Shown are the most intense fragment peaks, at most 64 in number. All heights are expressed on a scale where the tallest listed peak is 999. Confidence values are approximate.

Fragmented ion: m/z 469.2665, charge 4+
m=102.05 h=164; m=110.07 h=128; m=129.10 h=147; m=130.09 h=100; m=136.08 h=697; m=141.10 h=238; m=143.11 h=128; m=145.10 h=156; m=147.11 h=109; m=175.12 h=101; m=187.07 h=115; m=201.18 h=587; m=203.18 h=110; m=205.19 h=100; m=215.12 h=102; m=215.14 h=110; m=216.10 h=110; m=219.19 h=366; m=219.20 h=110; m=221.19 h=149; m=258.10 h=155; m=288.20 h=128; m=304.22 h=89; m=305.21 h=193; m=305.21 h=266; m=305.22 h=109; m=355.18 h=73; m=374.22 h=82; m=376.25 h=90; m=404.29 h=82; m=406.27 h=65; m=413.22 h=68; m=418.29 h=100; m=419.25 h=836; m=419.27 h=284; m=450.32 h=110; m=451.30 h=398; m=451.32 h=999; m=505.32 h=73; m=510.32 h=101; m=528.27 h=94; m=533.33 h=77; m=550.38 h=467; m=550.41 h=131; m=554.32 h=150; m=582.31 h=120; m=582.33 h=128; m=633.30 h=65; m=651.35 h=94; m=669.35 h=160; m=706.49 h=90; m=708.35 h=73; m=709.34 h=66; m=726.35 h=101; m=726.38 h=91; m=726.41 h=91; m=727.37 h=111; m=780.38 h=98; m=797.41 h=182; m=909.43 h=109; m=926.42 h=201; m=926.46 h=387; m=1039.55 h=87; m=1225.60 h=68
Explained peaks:
m/z 451.32: y1 +K[iTRAQ8plex]
m/z 550.38: y2 +V
m/z 706.49: y4 +GV
m/z 419.25: b1 +[iTRAQ8plex]-N
m/z 582.33: b2 +Y
m/z 669.35: b3 +S
m/z 726.38: b4 +G
m/z 797.41: b5 +A
m/z 926.46: b6 +E
m/z 1039.55: b7 +L
m/z 1225.60: b9 +EG
m/z 651.35: b3-H2O
m/z 709.34: b4-NH3
m/z 780.38: b5-NH3
m/z 909.43: b6-NH3
m/z 554.32: a2
m/z 102.05: immonium E
m/z 136.08: immonium Y
Top hit: [iTRAQ8plex]-NYSGAELEGVVK[iTRAQ8plex]
Match confidence: high, 99%
Other contenders: none in contention
Modifications: an iTRAQ 8-plex tag on the N-terminus and an iTRAQ 8-plex tag on K12
Molecular formula: C69[13C]14H136N20[15N]2O26
Share of listed intensity explained: 43%
Bonds covered: 11 of 11
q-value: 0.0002
Order not shown by the fragments: none

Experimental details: The sample comes from Arachis hypogaea. Cleavage enzyme: trypsin. What were the spectra measured on? TripleTOF 5600.